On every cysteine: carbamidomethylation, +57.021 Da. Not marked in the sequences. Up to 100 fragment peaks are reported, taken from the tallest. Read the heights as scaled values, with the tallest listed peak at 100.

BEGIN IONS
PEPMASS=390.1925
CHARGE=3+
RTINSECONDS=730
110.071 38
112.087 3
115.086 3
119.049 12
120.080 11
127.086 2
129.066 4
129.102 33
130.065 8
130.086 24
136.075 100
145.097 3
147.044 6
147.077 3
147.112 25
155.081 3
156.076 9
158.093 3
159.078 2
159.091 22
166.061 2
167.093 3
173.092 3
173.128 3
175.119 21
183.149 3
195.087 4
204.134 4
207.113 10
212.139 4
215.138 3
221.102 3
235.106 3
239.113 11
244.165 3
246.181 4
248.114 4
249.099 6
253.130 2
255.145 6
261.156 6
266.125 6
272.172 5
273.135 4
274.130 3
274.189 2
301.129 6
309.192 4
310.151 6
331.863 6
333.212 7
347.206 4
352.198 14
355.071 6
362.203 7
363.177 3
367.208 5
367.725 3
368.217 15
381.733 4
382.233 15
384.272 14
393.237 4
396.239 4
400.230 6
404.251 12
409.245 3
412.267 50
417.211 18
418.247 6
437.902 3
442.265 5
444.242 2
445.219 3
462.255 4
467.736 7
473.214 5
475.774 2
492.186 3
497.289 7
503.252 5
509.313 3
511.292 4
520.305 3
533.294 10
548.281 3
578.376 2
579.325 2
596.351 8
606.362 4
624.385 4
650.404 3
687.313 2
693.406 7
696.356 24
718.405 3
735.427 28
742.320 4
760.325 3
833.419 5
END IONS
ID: YATHYAESVK (very strong, 99%)
Calculated monoisotopic mass: 1167.5560 Da
Intensity explained: 40%
Backbone bonds with an ion: 9 of 9
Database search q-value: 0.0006
Observed mass: 1167.556 Da
Fragment assignments: 110.071 (imm H), 129.102 (y1-H2O), 130.086 (y1-NH3), 136.075 (imm Y), 147.112 (y1), 207.113 (a2), 235.106 (b2), 246.181 (y2), 310.151 (int. ATH), 333.212 (y3), 417.211 (y7^2), 444.242 (y4-H2O), 445.219 (a4), 462.255 (y4), 467.736 (y8^2), 473.214 (b4), 503.252 (y9^2), 533.294 (y5), 696.356 (y6), 833.419 (y7)

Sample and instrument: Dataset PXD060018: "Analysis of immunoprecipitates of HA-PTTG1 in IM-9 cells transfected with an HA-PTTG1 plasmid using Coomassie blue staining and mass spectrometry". The sample analysed here came from Homo sapiens. The sample: strain: IM-9; material: cells; genotype: overexpression of HA-PTTG1; treatment: anti-HA immunoprecipitation (bait HA-PTTG1); extract: anti-HA agarose immunoprecipitate, SDS-PAGE gel bands. The sample was digested using trypsin. The instrument was LTQ Orbitrap, and the fragmentation method was HCD.